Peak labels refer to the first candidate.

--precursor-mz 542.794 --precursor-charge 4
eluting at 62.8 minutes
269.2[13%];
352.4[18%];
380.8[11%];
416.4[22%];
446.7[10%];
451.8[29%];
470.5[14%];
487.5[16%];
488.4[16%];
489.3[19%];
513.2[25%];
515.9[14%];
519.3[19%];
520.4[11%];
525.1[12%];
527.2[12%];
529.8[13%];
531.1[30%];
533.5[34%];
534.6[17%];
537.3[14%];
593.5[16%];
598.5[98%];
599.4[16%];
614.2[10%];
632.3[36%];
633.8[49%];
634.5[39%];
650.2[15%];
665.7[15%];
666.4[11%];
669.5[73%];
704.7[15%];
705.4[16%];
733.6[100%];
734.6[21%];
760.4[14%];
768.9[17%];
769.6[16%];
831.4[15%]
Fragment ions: 598.5 y11^2+; 633.8 y12^2+; 669.5 y13^2+; 446.7 y13^3+; 470.5 y14^3+; 733.6 y15^2+; 768.9 y16^2+; 513.2 y16^3+; 593.5 y19^3+; 519.3 b6; 632.3 b7; 760.4 b9; 831.4 b10; 451.8 b11^2+; 487.5 b12^2+; 515.9 b13^2+; 614.2 b7-H2O
Hits:
- YGGLGALAGAAAGALIDHDNRGK (0.90)
Elemental formula: C93H150N30O30
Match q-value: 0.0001
Precursor neutral mass: 2167.147 Da

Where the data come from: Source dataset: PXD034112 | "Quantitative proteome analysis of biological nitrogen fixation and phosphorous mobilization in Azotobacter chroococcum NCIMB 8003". Recorded for this sample: organism: Azotobacter chroococcum; strain: NCIMB 8003; material: cells. Protease for the digest: trypsin. Mass spectrometer Orbitrap Fusion, fragmentation CID. Expect fragment mass errors of up to 0.5 m/z.